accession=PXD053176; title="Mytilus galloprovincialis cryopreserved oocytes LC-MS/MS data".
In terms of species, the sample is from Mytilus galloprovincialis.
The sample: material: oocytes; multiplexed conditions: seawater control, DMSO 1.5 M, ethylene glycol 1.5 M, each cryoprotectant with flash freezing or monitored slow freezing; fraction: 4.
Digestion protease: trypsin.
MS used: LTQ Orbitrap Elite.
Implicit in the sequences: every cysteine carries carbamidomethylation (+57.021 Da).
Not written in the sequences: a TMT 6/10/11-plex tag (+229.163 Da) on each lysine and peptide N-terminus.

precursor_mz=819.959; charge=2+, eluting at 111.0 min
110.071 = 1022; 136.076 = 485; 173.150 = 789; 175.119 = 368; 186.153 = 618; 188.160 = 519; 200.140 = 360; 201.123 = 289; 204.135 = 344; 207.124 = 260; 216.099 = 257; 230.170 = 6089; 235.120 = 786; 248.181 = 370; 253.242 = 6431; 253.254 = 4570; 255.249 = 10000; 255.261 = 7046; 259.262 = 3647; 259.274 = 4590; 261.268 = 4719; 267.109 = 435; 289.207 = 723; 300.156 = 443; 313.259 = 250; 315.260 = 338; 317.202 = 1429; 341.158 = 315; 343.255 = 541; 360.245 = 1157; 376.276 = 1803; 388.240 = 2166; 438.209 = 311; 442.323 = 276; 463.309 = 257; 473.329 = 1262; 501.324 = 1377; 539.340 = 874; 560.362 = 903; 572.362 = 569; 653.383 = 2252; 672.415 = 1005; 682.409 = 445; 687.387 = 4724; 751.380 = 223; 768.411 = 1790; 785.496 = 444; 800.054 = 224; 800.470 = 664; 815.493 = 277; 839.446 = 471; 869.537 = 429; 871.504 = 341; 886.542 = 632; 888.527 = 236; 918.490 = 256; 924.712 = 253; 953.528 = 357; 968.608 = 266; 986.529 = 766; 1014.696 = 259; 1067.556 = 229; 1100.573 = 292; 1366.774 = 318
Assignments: 376.276 -> y1 | 539.340 -> y2 | 653.383 -> y3 | 768.411 -> y4 | 839.446 -> y5 | 1067.556 -> y7 | 317.202 -> b1 | 388.240 -> b2 | 501.324 -> b3 | 572.362 -> b4 | 687.387 -> b5 | 800.470 -> b6 | 871.504 -> b7 | 986.529 -> b8 | 1100.573 -> b9 | 751.380 -> y4-17 | 289.207 -> a1 | 360.245 -> a2 | 473.329 -> a3 | 300.156 -> int. IAD | 136.076 -> immonium Y | 230.170 -> tag ion
Proposed peptide: SAIADLAN[Deamidated]NYK, 99%
Theoretical neutral mass: 1637.9030 Da; Explained intensity: 35%; Backbone bonds with an ion: 10 of 10; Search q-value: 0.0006; From protein: Aconitate hydratase, mitochondrial (MGAL_10B008954, A0A8B6CGZ3); Species: Mytilus galloprovincialis; Neutral mass: 1637.903 Da